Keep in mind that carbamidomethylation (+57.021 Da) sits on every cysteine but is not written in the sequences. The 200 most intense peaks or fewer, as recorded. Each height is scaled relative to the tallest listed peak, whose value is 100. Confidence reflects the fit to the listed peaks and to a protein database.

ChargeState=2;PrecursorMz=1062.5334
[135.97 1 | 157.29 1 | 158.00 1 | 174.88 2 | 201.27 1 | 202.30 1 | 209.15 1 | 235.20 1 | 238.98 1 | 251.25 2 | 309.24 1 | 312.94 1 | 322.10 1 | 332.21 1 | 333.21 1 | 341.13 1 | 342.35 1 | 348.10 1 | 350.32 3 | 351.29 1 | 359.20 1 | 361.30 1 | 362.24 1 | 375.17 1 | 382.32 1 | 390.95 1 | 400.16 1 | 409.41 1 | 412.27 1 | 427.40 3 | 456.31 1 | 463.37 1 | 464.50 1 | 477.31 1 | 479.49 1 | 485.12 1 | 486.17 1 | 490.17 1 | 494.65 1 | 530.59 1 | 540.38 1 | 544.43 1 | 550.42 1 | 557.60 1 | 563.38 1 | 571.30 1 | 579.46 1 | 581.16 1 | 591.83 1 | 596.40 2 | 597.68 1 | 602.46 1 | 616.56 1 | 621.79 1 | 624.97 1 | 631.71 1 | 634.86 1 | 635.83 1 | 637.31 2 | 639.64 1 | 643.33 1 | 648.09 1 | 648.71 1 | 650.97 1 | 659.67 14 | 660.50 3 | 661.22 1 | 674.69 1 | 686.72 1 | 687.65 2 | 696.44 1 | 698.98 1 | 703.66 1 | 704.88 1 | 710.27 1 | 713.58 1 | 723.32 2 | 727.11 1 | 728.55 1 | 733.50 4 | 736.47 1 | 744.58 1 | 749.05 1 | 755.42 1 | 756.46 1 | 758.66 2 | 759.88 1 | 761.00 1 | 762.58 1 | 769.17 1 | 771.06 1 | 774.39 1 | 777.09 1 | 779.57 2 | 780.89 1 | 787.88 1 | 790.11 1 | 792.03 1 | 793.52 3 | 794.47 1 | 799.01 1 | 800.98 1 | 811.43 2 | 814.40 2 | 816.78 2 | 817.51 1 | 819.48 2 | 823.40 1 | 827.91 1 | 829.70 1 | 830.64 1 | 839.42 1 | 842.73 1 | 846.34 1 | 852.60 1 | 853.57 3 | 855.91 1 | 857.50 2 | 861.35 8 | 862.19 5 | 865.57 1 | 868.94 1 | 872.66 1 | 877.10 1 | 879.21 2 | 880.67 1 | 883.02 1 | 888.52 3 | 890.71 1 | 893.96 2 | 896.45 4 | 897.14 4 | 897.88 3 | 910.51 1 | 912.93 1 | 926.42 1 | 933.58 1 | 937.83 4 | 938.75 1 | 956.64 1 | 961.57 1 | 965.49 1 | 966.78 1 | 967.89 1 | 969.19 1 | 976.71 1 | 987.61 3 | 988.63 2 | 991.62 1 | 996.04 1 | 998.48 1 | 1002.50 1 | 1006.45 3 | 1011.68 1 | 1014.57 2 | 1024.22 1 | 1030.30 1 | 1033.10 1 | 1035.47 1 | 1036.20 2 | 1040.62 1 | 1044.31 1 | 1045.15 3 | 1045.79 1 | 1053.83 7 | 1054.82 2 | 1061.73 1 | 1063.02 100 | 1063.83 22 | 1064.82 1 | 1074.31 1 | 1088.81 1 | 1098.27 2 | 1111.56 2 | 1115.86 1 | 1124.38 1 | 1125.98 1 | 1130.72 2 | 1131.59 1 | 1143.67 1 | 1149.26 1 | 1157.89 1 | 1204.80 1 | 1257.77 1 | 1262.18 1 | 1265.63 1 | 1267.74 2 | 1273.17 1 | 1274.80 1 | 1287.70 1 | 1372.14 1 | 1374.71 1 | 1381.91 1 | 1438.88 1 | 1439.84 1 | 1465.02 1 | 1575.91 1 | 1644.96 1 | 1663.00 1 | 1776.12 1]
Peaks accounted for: y3 +GER (361.30); y4 +E (490.17); y5 +F (637.31); y6 +V (736.47); y7 +S (823.40); y8 +S (910.51); y10 +YG (1130.72); y11 +H (1267.74); y14²⁺ +HGL (787.88); y17²⁺ +VLS (937.83); b2 +IH (251.25); b3 +V (350.32); b4 +L (463.37); b5 +S (550.42); b6 +H (687.65); b8 +GL (857.50); b3-H2O (332.21); precursor-H2O²⁺ (1053.83); b3+i (351.29); b4+i (464.50); y10+i (1131.59)
Assignment: IHVLSHGLHYGSSVFEGER, 99%
PTMs: none
Chemical formula: C95H142N28O28
Share of listed intensity explained: 10%
Cleavages seen: 13 of 18
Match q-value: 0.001
Source protein: Branched-chain-amino-acid aminotransferase (ilvE, A0A1P8QTZ3)
Species: Methylorubrum extorquens

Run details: Source organism: Methylorubrum extorquens PA1. Sample details: strain: PA1; material: bacterial cells. The enzyme used for digestion was trypsin. The spectra come from Orbitrap Fusion, and fragmentation was by HCD. MS2 resolution: low (0.5 m/z tolerance).